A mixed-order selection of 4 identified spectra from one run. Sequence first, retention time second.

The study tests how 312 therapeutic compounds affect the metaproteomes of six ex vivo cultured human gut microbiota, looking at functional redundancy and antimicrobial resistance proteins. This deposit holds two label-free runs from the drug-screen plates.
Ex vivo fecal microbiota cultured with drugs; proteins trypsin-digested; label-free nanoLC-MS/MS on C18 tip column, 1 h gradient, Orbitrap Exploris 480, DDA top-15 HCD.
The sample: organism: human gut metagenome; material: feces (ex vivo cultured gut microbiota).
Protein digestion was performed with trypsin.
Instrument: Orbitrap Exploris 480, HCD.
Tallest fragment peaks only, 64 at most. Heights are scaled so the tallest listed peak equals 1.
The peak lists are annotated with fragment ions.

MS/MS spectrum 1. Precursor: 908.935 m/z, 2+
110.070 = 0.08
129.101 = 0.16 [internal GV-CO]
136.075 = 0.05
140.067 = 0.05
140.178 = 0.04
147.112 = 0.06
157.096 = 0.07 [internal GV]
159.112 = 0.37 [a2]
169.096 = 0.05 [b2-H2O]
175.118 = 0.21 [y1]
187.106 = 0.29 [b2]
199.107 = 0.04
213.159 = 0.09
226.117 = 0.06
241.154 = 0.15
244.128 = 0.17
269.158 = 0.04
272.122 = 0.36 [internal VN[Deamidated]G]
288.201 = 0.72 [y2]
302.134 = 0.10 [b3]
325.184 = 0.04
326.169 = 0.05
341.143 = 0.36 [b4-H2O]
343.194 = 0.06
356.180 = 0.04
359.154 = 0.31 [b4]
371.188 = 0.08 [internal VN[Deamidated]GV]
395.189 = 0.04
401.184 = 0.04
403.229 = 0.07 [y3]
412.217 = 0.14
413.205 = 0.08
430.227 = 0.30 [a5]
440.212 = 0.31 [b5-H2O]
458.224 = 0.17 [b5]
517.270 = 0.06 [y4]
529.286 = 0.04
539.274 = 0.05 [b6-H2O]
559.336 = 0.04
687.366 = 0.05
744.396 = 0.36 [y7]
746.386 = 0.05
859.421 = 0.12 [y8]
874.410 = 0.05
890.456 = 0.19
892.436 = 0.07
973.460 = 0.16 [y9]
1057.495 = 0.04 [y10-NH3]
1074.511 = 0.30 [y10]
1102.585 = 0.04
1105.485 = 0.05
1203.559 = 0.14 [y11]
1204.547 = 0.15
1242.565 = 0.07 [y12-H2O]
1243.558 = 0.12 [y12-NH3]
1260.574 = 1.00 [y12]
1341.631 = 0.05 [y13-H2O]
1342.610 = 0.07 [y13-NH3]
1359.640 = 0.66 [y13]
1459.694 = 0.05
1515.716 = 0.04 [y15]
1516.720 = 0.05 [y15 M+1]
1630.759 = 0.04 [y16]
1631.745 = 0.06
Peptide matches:
1. SVN[Deamidated]GVVGETNDGGINDIR (almost certain)
RT (min): 28.1

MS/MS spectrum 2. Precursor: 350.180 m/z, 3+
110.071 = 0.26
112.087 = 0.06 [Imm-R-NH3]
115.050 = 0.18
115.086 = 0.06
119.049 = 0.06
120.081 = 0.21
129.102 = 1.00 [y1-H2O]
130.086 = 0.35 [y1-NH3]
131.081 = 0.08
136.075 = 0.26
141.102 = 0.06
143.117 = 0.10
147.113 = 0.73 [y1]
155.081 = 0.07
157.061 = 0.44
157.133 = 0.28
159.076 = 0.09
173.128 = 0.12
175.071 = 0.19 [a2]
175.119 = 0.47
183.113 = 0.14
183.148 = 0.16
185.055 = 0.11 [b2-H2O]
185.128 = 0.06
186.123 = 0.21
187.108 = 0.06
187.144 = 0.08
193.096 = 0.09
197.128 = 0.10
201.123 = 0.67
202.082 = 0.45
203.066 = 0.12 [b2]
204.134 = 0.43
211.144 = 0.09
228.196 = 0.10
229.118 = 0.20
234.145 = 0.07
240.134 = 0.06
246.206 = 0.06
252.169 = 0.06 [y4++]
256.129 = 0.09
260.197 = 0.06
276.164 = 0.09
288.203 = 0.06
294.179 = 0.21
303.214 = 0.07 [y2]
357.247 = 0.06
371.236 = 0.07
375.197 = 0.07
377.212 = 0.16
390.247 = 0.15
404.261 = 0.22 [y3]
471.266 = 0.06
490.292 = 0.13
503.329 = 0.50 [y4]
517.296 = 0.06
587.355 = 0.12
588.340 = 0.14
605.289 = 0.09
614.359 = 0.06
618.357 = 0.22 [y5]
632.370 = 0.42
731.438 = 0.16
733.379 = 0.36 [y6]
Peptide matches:
1. SDLDDVTRK (almost certain)
RT (min): 13.1

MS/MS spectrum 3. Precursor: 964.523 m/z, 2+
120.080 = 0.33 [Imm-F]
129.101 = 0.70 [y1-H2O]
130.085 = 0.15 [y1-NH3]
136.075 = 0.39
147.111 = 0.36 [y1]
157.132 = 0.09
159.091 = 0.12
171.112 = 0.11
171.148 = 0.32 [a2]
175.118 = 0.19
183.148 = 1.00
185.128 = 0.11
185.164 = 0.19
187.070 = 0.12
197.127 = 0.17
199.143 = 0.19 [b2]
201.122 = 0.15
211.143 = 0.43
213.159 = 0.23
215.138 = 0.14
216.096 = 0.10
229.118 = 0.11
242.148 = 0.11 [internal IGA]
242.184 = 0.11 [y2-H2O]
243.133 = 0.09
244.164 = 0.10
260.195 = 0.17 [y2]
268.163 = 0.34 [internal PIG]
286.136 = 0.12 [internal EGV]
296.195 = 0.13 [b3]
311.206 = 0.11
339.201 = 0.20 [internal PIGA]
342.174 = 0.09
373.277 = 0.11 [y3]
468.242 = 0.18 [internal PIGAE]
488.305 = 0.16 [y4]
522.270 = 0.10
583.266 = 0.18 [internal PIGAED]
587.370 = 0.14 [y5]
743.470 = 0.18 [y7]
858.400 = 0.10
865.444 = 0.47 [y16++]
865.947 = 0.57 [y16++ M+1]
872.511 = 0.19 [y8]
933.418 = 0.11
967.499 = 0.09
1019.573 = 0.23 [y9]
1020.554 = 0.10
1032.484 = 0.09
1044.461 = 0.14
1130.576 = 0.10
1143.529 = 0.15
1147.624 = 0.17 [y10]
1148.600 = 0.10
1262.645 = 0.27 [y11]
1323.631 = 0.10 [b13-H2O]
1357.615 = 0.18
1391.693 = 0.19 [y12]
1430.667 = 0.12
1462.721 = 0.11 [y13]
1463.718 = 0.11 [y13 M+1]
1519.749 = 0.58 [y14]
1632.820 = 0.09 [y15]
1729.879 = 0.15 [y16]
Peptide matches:
1. VVPIGAEDQFEGVVDLIK (almost certain)
RT (min): 53.5

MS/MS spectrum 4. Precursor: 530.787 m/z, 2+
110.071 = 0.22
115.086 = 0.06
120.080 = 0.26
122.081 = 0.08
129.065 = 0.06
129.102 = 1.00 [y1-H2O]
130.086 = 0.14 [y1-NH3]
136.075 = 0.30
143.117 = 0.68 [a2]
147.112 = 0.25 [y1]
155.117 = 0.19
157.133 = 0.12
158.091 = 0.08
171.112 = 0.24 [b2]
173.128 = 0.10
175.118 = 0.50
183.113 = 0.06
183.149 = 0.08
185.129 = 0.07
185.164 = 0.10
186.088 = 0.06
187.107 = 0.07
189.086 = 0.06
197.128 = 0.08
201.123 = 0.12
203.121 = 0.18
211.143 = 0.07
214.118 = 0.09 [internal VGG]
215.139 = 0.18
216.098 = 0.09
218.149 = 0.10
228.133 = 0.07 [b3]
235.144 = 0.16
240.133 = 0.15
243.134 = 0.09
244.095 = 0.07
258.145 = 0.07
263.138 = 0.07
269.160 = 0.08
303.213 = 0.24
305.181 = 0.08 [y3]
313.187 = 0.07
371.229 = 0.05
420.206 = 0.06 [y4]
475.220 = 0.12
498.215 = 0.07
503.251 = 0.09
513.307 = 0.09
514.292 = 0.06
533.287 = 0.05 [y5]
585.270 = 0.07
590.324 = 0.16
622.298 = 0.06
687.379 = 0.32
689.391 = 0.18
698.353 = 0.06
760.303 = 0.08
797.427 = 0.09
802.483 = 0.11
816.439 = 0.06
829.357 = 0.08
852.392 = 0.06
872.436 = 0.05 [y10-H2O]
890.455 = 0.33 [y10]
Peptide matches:
1. AVGGGSVLDGTK (almost certain)
RT (min): 17.0